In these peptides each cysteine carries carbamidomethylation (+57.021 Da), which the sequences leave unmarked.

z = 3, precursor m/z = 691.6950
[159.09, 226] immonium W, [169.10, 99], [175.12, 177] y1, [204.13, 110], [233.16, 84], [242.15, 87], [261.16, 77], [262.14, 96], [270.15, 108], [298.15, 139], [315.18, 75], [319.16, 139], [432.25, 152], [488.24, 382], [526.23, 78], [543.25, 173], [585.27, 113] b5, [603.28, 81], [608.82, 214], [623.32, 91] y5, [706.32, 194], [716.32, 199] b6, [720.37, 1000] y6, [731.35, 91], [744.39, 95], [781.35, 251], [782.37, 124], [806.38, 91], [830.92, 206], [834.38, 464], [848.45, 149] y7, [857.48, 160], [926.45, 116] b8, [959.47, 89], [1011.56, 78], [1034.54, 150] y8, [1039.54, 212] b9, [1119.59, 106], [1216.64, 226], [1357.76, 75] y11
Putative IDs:
1) AVYHNMPLIWKPGYLDR [almost certain, 99%]
PTMs: none | Elemental formula: C98H145N25O23S | Backbone bonds with an ion: 8 of 16 | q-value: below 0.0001 | Species: Homo sapiens | Precursor neutral mass: 2072.063 Da

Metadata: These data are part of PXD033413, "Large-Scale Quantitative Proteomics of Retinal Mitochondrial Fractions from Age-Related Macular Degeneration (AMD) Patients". The material is from Homo sapiens. Protein cleavage by trypsin. Acquisition was done on Orbitrap Fusion Lumos.